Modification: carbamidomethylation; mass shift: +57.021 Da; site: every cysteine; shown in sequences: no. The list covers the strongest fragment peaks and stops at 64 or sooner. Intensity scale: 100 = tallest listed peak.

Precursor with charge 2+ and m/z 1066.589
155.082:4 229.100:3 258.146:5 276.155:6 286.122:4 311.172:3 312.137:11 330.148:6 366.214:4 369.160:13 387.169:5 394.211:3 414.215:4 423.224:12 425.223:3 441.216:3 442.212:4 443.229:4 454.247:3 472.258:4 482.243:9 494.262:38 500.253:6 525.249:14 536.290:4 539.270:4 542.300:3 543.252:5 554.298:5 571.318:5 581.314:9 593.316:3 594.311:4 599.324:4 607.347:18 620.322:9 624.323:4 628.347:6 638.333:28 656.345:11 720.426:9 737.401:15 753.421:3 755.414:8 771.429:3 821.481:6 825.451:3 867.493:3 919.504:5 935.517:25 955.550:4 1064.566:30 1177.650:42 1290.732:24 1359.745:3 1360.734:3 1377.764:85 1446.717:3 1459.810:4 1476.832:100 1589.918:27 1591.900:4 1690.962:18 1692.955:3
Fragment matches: y13 (1476.832); y12 (1377.764); y10 (1177.650); y4 (494.262); y9 (1064.566); b7-H2O (638.333); y14 (1589.918); y8 (935.517); y11 (1290.732); y15 (1690.962); y5 (607.347); b8-H2O (737.401); b6-H2O (525.249); y3 (423.224); b7 (656.345); PMT-H2O internal (312.137); y6 (720.426); b8 (755.414); a7 (628.347); PMT internal (330.148); y7 (821.481); y2 (276.155); y2-H2O (258.146); GPMT internal (387.169); GPM internal (286.122); PMTI internal (443.229); b5 (442.212); a5 (414.215); y13-NH3 (1459.810); GP internal (155.082); y12-NH3 (1360.734); PM internal (229.100); PMTIV internal (542.300); b4 (311.172); y12-H2O (1359.745)
Best candidate: GVGPMTIVSLLENTLIAFEK, 0.99
Chemical formula: C97H162N22O29S
Theoretical neutral mass: 2131.1599 Da
Matched intensity: 82%
Protein match: Bifunctional protein FolD (folD, P56467)
Organism: Helicobacter pylori
Neutral mass: 2131.163 Da
Residues whose order the peaks leave open: G1-P4, E19-K20

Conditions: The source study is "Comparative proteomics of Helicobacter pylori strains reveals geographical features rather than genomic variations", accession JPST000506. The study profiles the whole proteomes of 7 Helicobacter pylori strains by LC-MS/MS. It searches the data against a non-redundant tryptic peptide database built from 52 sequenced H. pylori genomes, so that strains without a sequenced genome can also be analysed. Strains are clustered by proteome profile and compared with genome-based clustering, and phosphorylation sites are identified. Recorded for this sample: organism: Helicobacter pylori. Digestion enzyme: trypsin.